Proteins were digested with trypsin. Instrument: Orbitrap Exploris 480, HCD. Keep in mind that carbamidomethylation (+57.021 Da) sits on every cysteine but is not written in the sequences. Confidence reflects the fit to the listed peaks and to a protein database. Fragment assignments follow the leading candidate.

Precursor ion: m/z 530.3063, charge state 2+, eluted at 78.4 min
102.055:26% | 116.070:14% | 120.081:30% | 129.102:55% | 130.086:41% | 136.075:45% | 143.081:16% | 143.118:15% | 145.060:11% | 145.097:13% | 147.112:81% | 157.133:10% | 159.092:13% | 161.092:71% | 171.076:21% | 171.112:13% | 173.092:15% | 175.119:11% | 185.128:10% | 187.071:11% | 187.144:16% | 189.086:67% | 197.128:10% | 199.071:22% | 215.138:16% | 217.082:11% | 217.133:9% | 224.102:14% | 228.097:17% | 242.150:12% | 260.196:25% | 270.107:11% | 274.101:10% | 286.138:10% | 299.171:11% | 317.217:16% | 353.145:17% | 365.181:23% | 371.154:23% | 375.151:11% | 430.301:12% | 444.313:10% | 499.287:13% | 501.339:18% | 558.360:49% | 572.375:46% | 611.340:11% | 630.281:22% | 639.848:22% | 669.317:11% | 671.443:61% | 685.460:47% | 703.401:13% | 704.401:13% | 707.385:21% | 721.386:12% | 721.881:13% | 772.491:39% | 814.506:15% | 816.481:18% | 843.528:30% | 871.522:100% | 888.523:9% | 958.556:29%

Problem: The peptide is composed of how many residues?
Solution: It contains 11 residues.

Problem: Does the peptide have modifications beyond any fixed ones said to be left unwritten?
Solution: None.

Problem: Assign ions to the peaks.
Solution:
147.112: y1
260.196: y2
317.217: y3
430.301: y4
501.339: y5
572.375: y6
685.460: y7
814.506: y8
871.522: y9
958.556: y10
189.086: b2
375.151: b4
129.102: y1-H2O
130.086: y1-NH3
171.076: b2-H2O
228.097: b3-H2O
161.092: a2
143.081: internal AA
143.118: internal LG-CO
145.060: internal SG
157.133: internal LA-CO
171.112: internal LG
185.128: internal LA
187.071: internal GE
242.150: internal ALG
274.101: internal SGE
102.055: Imm-E

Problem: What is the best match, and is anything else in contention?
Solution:
1. TSGELAALGLK (prob. 99%)
Another precursor seems to contribute: ESATLNALLK, 2+, precursor 530.30. Ions: b2 217.082, y4 444.313, y5 558.360, y6 671.443, y7 772.491, y8 843.528